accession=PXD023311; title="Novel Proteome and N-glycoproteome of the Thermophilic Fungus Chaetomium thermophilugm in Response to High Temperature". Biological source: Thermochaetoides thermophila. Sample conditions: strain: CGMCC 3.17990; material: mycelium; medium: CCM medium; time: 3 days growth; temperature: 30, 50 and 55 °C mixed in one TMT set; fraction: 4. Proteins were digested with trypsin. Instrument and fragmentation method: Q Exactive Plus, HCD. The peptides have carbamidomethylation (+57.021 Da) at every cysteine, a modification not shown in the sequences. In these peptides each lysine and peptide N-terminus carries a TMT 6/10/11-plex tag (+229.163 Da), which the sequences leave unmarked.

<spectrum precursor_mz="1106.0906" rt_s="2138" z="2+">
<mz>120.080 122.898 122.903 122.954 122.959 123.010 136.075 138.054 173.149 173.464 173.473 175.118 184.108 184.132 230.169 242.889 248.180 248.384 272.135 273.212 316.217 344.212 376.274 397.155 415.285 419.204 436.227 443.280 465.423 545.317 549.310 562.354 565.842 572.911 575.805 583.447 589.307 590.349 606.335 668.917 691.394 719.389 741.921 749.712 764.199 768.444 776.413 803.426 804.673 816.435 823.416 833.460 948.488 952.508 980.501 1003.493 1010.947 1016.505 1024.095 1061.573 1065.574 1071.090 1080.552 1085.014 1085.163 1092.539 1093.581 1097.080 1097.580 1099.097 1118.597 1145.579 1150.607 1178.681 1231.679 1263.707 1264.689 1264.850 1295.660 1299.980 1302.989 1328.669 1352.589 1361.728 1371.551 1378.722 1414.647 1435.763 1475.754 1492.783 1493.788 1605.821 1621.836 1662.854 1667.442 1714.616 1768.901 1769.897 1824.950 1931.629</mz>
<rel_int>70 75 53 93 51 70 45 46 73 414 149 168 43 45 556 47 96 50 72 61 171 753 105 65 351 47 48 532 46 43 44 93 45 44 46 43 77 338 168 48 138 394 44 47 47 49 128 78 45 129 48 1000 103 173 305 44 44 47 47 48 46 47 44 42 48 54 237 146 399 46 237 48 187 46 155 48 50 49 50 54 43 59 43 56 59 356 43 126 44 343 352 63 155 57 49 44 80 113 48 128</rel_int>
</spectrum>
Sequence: NVFEGGFLGLDNIGLFNR (confidence 0.99)
Mods: only the fixed ones
Molecular formula: C99[13C]4H156N25[15N]O28
Theoretical neutral mass: 2210.1687 Da
Intensity explained: 65%
Taxon: Chaetomium thermophilum
Residues whose order the peaks leave open: G6-F7, N12-I13, F16-N17
Assigned peaks:
- immonium F, 120.08
- y1, 175.12
- tag ion, 230.17
- y2-NH3, 272.14
- a1, 316.22
- b1, 344.21
- a2, 415.29
- y3-NH3, 419.20
- y3, 436.23
- b2, 443.28
- y4, 549.31
- a3, 562.35
- y5-NH3, 589.31
- b3, 590.35
- y5, 606.34
- a4, 691.39
- b4, 719.39
- b5, 776.41
- y7-NH3, 816.44
- y7, 833.46
- y8, 948.49
- a7, 952.51
- b7, 980.50
- y9, 1061.57
- b8, 1093.58
- p-H2O++, 1097.08
- p-NH3++, 1097.58
- y10, 1118.60
- b9, 1150.61
- y11, 1231.68
- y12-NH3, 1361.73
- b11, 1378.72
- y13, 1435.76
- y15, 1621.84
- b14, 1662.85
- y16, 1768.90
- y16 isotope, 1769.90